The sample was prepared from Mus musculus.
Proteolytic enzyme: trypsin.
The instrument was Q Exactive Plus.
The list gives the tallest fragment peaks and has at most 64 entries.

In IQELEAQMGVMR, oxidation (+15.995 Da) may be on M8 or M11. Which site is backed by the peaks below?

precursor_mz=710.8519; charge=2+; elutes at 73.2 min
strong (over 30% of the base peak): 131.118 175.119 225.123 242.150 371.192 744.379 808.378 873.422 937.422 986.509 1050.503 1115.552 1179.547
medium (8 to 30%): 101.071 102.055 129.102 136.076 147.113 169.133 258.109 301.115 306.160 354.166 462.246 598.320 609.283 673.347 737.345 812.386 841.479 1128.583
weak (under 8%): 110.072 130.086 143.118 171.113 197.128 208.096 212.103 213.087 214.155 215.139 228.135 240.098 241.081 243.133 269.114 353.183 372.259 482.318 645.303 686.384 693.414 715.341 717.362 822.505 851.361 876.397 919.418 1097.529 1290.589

ion(s): y2 at 306.160 and y4 at 462.246 | fits: M8 | does not fit: M11. It is on M8, making the peptide IQELEAQM(ox)GVMR.

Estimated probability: 99%
Assigned peaks: 242.150 is b2 | 1115.552 is y10-CH4SO | 1179.547 is y10 | 371.192 is b3 | 808.378 is y7 | 937.422 is y8 | 175.119 is y1 | 225.123 is b2-NH3 | 1050.503 is y9 | 873.422 is y8-CH4SO | 986.509 is y9-CH4SO | 744.379 is y7-CH4SO | 258.109 is int. QE | 462.246 is y4 | 737.345 is y6 | 306.160 is y2 | 102.055 is imm(E) | 609.283 is y5 | 673.347 is y6-CH4SO | 354.166 is b3-NH3 | 101.071 is imm(Q) | 240.098 is int. QE-H2O | 1290.589 is y11-NH3 | 353.183 is b3-H2O | 1097.529 is b10-H2O | 214.155 is a2 | 645.303 is y11-H2O^2 | 215.139 is int. EL-CO | 919.418 is y8-H2O | 243.133 is int. EL